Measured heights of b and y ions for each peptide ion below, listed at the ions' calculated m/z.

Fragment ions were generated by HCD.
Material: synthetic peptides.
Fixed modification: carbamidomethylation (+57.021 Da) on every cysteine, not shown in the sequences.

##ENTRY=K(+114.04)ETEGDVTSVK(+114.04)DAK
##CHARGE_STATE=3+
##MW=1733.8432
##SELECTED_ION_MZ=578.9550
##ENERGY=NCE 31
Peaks
147.113 | 7 "y(1)"
218.150 | 33 "y(2)"
333.177 | 14 "y(3)"
337.695 | 6 "y(5)++"
372.188 | 16 "b(2)"
381.211 | 13 "y(6)++"
387.667 | 9 "b(6)++"
431.735 | 22 "y(7)++"
437.201 | 6 "b(7)++"
473.235 | 9 "b(3)"
481.269 | 3 "y(8)++"
487.725 | 14 "b(8)++"
567.293 | 9 "y(10)++"
575.315 | 53 "y(4)"
602.278 | 9 "b(4)"
659.299 | 7 "b(5)"
674.383 | 30 "y(5)"
682.339 | 3 "y(12)++"
759.358 | 5 "b(12)++"
761.415 | 100 "y(6)"
774.326 | 94 "b(6)"
862.463 | 82 "y(7)"
873.395 | 47 "b(7)"
961.531 | 4 "y(8)"
974.443 | 7 "b(8)"
1061.475 | 5 "b(9)"
1160.543 | 5 "b(10)"

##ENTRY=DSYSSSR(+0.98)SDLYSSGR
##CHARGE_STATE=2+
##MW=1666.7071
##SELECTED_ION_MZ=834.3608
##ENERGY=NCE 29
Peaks
175.119 | 3 "y(1)"
203.066 | 11 "b(2)"
232.140 | 11 "y(2)"
319.172 | 17 "y(3)"
366.130 | 16 "b(3)"
406.204 | 52 "y(4)"
453.162 | 17 "b(4)"
540.194 | 3 "b(5)"
569.268 | 41 "y(5)"
627.226 | 4 "b(6)"
682.352 | 26 "y(6)"
733.331 | 3 "y(13)++"
784.311 | 1 "b(7)"
797.379 | 30 "y(7)"
884.411 | 100 "y(8)"
1041.496 | 13 "y(9)"
1128.528 | 23 "y(10)"
1215.560 | 28 "y(11)"
1302.592 | 24 "y(12)"

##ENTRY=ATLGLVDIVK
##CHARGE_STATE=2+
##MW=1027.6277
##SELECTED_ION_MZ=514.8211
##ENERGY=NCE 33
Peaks
147.113 | 7 "y(1)"
173.092 | 21 "b(2)"
246.181 | 9 "y(2)"
343.198 | 4 "b(4)"
359.265 | 9 "y(3)"
428.779 | 3 "y(8)++"
456.282 | 2 "b(5)"
474.292 | 13 "y(4)"
573.361 | 22 "y(5)"
686.445 | 16 "y(6)"
743.466 | 100 "y(7)"
856.550 | 40 "y(8)"
957.598 | 2 "y(9)"

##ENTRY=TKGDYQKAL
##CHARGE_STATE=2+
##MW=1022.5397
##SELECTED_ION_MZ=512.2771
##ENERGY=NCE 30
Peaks
132.102 | 21 "y(1)"
203.139 | 27 "y(2)"
230.150 | 61 "b(2)"
287.171 | 5 "b(3)"
331.234 | 28 "y(3)"
402.198 | 18 "b(4)"
411.211 | 8 "b(7)++"
446.730 | 50 "b(8)++"
459.293 | 5 "y(4)"
461.753 | 52 "y(8)++"
565.262 | 7 "b(5)"
622.356 | 13 "y(5)"
693.320 | 23 "b(6)"
794.404 | 100 "y(7)"
821.415 | 26 "b(7)"
922.499 | 5 "y(8)"

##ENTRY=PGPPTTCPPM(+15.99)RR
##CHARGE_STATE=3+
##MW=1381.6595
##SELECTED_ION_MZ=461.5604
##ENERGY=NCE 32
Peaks
155.081 | 31 "b(2)"
175.119 | 10 "y(1)"
252.134 | 3 "b(3)"
336.684 | 2 "y(5)++"
349.187 | 1 "b(4)"
416.699 | 1 "y(6)++"
467.223 | 5 "y(7)++"
517.747 | 14 "y(8)++"
551.282 | 1 "b(6)"
566.273 | 100 "y(9)++"
614.800 | 23 "y(10)++"
643.311 | 57 "y(11)++"
672.361 | 2 "y(5)"

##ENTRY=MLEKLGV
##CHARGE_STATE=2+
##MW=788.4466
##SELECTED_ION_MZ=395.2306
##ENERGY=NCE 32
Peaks
118.086 | 17 "y(1)"
175.108 | 18 "y(2)"
245.132 | 19 "b(2)"
288.192 | 26 "y(3)"
329.710 | 4 "y(6)++"
374.174 | 2 "b(3)"
416.287 | 81 "y(4)"
545.329 | 100 "y(5)"
615.353 | 4 "b(5)"
658.413 | 55 "y(6)"
672.375 | 5 "b(6)"

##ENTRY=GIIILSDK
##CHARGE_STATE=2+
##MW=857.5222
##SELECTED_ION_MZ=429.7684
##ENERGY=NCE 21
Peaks
147.113 | 2 "y(1)"
171.113 | 35 "b(2)"
262.140 | 3 "y(2)"
284.197 | 26 "b(3)"
344.716 | 38 "y(6)++"
349.172 | 16 "y(3)"
397.281 | 7 "b(4)"
462.256 | 48 "y(4)"
510.365 | 1 "b(5)"
575.340 | 70 "y(5)"
688.424 | 100 "y(6)"

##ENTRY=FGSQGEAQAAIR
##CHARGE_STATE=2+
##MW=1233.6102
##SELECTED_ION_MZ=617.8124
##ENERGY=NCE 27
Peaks
175.119 | 24 "y(1)"
205.097 | 21 "b(2)"
288.203 | 9 "y(2)"
292.129 | 11 "b(3)"
359.240 | 19 "y(3)"
420.188 | 10 "b(4)"
430.277 | 21 "y(4)"
472.251 | 13 "y(9)++"
477.209 | 3 "b(5)"
515.767 | 12 "y(10)++"
544.278 | 6 "y(11)++"
558.336 | 19 "y(5)"
606.252 | 5 "b(6)"
629.373 | 43 "y(6)"
677.289 | 3 "b(7)"
758.416 | 22 "y(7)"
815.437 | 100 "y(8)"
943.496 | 14 "y(9)"
1030.528 | 5 "y(10)"
1060.506 | 3 "b(11)"
1087.549 | 10 "y(11)"

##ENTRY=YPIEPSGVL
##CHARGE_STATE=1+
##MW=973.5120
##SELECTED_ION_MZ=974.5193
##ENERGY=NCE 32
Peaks
132.102 | 2 "y(1)"
231.170 | 2 "y(2)"
261.123 | 39 "b(2)"
288.192 | 3 "y(3)"
374.207 | 22 "b(3)"
375.224 | 4 "y(4)"
472.277 | 100 "y(5)"
503.250 | 79 "b(4)"
600.303 | 3 "b(5)"
601.319 | 9 "y(6)"
687.335 | 4 "b(6)"
714.403 | 2 "y(7)"
744.356 | 5 "b(7)"
811.456 | 9 "y(8)"
843.425 | 10 "b(8)"

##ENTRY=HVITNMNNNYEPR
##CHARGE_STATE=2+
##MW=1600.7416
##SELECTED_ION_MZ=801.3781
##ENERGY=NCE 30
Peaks
175.119 | 3 "y(1)"
237.135 | 100 "b(2)"
272.172 | 38 "y(2)"
350.219 | 24 "b(3)"
401.214 | 3 "y(3)"
451.266 | 4 "b(4)"
564.278 | 3 "y(4)"
565.309 | 4 "b(5)"
678.321 | 3 "y(5)"
696.350 | 4 "b(6)"
792.363 | 10 "y(6)"
810.393 | 1 "b(7)"
906.406 | 12 "y(7)"
1037.447 | 11 "y(8)"
1151.490 | 17 "y(9)"
1252.537 | 46 "y(10)"
1330.584 | 5 "b(11)"
1365.622 | 100 "y(11)"
1464.690 | 15 "y(12)"

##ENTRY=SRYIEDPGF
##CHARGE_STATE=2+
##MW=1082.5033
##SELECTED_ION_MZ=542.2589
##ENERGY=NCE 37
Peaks
166.086 | 26 "y(1)"
223.108 | 6 "y(2)"
244.140 | 7 "b(2)"
320.160 | 27 "y(3)"
407.204 | 6 "b(3)"
435.187 | 2 "y(4)"
520.288 | 10 "b(4)"
649.330 | 22 "b(5)"
764.357 | 100 "b(6)"
861.410 | 1 "b(7)"
918.432 | 17 "b(8)"